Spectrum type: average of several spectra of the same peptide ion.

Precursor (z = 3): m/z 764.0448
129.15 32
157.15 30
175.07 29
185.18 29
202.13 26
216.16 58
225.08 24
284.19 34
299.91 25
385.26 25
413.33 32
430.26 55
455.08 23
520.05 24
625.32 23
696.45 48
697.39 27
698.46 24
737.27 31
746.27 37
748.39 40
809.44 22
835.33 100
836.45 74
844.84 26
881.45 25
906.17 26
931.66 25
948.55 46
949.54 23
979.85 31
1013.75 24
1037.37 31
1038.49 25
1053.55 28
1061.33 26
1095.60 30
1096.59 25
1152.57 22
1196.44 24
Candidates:
#1 SPDIPSVLVETGFISNNSEER (prob. 99%)
Modified residues: none
Intensity explained: 44%
Bond coverage: 11 of 20
Source protein: N-acetylmuramoyl-L-alanine amidase AmiB (amiB, P26365)
Location: 373-393
Peak labels: 157.15 -> a2+ or y1-H2O+, 175.07 -> y1+, 185.18 -> b2+, 385.26 -> a4+, 413.33 -> b4+, 455.08 -> b9++, 696.45 -> b7+, 697.39 -> b7+ isotope, 748.39 -> y6+, 809.44 -> b8+, 835.33 -> y7+, 948.55 -> y8+, 949.54 -> y8+ isotope, 1053.55 -> y19++, 1095.60 -> y9+, 1096.59 -> y9+ isotope, 1152.57 -> y10+

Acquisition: The sample material stems from Escherichia coli. The fragments were produced by HCD. Low-resolution MS/MS; allow 0.5 m/z on fragment masses.